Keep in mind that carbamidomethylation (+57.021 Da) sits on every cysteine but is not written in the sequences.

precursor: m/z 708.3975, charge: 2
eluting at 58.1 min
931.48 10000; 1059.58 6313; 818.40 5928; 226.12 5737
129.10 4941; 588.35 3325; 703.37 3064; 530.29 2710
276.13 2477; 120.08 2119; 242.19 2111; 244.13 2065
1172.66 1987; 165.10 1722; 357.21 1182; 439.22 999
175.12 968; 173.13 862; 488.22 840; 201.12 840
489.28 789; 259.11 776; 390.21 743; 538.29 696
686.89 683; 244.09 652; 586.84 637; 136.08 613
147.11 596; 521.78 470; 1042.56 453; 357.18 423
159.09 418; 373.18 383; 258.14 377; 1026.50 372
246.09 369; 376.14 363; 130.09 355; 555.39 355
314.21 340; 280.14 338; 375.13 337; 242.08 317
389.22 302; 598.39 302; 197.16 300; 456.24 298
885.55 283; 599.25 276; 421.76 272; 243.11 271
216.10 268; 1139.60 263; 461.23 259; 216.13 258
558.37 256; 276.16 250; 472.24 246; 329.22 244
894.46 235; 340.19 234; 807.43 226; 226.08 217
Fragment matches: 175.12 is y1, 390.21 is y3, 489.28 is y4, 588.35 is y5, 703.37 is y6, 818.40 is y7, 931.48 is y8, 1059.58 is y9, 530.29 is y9++, 1172.66 is y10, 586.84 is y10++, 244.13 is b2, 357.21 is b3, 598.39 is b5, 373.18 is y3-NH3, 1042.56 is y9-NH3, 521.78 is y9-NH3++, 226.12 is b2-H2O, 216.13 is a2, 329.22 is a3, 216.10 is NT internal, 242.19 is LK internal
Candidates, best first: {"[Carbamyl]-SILKIDDVVNTR": "99%"}
Share of listed intensity explained: 65%
Cleavages seen: 9 of 11
Taxon: Homo sapiens
Order not shown by the fragments: S1-I2, N10-T11

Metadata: The biological source of the sample is Homo sapiens. Sample details: clinical group: histologically normal; time: fetal; material: ovary; extract: basic reversed-phase peptide fractionation; method: basic reversed-phase fractionation, LTQ Orbitrap Elite; fraction: 20. Peptides were generated by digestion with trypsin. Fragment ions were generated by HCD.